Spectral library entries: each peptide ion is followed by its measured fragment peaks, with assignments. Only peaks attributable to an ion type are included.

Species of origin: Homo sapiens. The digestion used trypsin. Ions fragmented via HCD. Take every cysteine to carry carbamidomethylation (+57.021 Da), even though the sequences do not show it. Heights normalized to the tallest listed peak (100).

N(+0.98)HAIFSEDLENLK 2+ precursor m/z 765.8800
102.055 8.09 (imm E)
110.072 36.35 (imm H)
120.081 46.26 (imm F)
129.103 44.14 (y1-H2O)
130.087 12.99 (y1-NH3)
147.113 36.67 (y1)
225.098 61.08 (a2)
235.082 10.08 (b2-H2O)
253.093 46.97 (b2)
261.160 11.60 (internal IF)
306.120 30.32 (b3-H2O)
324.131 100.00 (b3)
374.241 9.60 (y3)
419.207 13.31 (b4-H2O)
437.216 28.61 (b4)
503.279 10.17 (y4)
756.873 13.09 (precursor-H2O^2)
947.460 29.00 (y8)
1094.537 67.48 (y9)
1207.621 40.70 (y10)
1278.671 42.82 (y11)
Match probability: 0.99